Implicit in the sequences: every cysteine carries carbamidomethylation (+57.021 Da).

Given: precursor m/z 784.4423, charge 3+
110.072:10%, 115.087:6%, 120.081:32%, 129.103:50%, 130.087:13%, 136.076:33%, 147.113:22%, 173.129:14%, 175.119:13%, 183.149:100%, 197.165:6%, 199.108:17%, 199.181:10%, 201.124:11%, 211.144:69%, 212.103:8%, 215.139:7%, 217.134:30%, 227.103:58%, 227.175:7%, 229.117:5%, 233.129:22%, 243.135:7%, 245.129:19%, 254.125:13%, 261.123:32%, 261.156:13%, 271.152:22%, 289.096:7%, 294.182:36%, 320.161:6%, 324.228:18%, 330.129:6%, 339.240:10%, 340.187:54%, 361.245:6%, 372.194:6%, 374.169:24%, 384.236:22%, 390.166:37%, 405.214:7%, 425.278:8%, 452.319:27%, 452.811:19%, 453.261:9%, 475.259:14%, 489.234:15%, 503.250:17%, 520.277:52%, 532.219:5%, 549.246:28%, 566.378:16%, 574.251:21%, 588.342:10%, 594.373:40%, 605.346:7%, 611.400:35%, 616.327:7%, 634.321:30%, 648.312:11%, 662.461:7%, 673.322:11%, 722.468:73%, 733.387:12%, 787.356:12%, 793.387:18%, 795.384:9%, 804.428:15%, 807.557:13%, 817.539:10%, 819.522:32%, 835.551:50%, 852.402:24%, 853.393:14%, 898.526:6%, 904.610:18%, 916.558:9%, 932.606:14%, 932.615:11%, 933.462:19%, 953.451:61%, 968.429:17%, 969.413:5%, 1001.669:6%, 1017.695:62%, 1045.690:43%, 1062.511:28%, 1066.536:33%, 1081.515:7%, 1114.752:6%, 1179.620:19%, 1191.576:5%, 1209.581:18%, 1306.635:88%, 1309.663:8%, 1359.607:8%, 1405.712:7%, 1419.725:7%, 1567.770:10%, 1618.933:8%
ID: NRLPLKPILPFEEAVNPEFK (very strong, 99%)
Modified residues: none; Precursor error: +0.1 ppm; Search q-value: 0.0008; Order not shown by the fragments: N1-R2, P4-L5, P17-E18
Matched peaks:
* 120.081 = imm F
* 129.103 = y1-H2O
* 130.087 = y1-NH3
* 147.113 = y1
* 254.125 = b2-NH3
* 271.152 = b2
* 294.182 = y2
* 324.228 = LPL internal
* 330.129 = EEA internal
* 339.240 = PLK internal
* 374.169 = PFE internal
* 384.236 = b3
* 405.214 = y3-H2O
* 503.250 = y4-NH3
* 520.277 = y4
* 566.378 = a5
* 574.251 = PFEEA internal
* 594.373 = b5
* 634.321 = y5
* 662.461 = PLKPIL internal
* 673.322 = PFEEAV internal
* 722.468 = b6
* 733.387 = y6
* 804.428 = y7
* 819.522 = b7
* 904.610 = a8
* 932.606 = b8
* 933.462 = y8
* 1017.695 = a9
* 1045.690 = b9
* 1062.511 = y9
* 1191.576 = y10-H2O
* 1209.581 = y10
* 1306.635 = y11
* 1419.725 = y12
* 1618.933 = b14

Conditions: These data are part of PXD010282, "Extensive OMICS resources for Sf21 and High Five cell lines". The study's record names Spodoptera frugiperda and Trichoplusia ni. Cleaved with trypsin. Charge deconvolution was applied to those fragments whose charge was readable.